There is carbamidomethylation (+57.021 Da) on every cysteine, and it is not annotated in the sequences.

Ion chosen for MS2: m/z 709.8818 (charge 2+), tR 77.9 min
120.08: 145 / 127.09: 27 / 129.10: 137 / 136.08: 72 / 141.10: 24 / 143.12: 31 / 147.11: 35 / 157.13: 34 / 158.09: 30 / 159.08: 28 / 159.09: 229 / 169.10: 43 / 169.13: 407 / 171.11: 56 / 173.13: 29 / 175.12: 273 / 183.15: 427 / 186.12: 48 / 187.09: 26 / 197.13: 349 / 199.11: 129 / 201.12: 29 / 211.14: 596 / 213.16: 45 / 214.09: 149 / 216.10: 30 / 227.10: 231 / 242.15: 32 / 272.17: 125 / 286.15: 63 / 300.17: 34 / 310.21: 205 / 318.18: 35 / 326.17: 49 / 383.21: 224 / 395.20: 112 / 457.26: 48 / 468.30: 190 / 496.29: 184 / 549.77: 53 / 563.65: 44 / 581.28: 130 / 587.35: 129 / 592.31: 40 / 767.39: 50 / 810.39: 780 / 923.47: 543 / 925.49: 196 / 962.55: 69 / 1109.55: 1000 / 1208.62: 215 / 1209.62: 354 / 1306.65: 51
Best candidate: LPVWLTQWGYR
Estimated confidence: 0.99
Error: -1.1 ppm | Bond coverage: 7 of 10 | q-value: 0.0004 | Protein match: Protein Rv3254 (Rv3254, O05897) | Location: 193-203 | Organism: Mycobacterium tuberculosis | Stretches of unproven order: L1-P2, T6-Q7, G9-Y10
Ions assigned: imm Y at 136.08, y1-17 at 158.09, imm W at 159.09, int. PV-28 at 169.13, y1 at 175.12, a2 at 183.15, int. PV at 197.13, b2 at 211.14, int. WL-28 at 272.17, int. VW at 286.15, int. WL at 300.17, b3 at 310.21, int. PVW at 383.21, y3 at 395.20, a4 at 468.30, b4 at 496.29, y4 at 581.28, y6 at 810.39, y7 at 923.47, y8 at 1109.55, y9 at 1208.62

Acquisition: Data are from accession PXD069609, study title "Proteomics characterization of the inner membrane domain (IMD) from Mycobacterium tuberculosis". The sample originates from Mycobacterium tuberculosis TBR27. Sample conditions: material: inner membrane domain fraction; medium: Middlebrook 7H9 with OADC. Protein digestion was performed with trypsin. Source instrument: Q Exactive.